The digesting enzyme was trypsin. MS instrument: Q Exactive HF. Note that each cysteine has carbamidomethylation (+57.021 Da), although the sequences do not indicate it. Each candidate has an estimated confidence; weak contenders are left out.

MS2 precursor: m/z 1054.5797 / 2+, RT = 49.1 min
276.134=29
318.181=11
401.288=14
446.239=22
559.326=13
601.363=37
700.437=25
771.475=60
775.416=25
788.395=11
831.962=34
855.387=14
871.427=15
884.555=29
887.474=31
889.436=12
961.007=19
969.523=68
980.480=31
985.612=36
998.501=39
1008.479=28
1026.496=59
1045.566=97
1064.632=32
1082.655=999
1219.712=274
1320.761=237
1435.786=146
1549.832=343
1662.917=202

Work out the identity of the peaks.
y3 +LLR (401.288) | y5 +AE (601.363) | y6 +V (700.437) | y7 +A (771.475) | y8 +I (884.555) | y9 +T (985.612) | y10 +P (1082.655) | y11 +H (1219.712) | y12 +T (1320.761) | y13 +D (1435.786) | y14 +N (1549.832) | y14(2+) (775.416) | y15 +L (1662.917) | y15(2+) (831.962) | y17(2+) +FQ (969.523) | b3 +AVF (318.181) | b4 +Q (446.239) | b5 +L (559.326) | b7 +ND (788.395) | b8 +T (889.436) | b9 +H (1026.496) | y10-H2O (1064.632) | y16-NH3(2+) (887.474) | y17-NH3(2+) (961.007) | b8-H2O (871.427) | b9-H2O (1008.479) | a9 (998.501) | precursor-H2O(2+) (1045.566) | internal-FQ (276.134)

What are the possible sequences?
- AVFQLNDTHPTIAVAELLR (0.99)

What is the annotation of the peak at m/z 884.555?
The peak at m/z 884.555 is the ion y8, which here means the last 8 residues (IAVAELLR), charge 1+.

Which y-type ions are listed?
y3, y5, y6, y7, y8, y9, y10, y11, y12, y13, y14, y15 and y17.

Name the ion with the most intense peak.
That's y10 at m/z 1082.655, in other words the last 10 residues (PTIAVAELLR), charge 1+.

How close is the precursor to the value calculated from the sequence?
Theoretical m/z = 1054.5786, thus error = +1.1 ppm.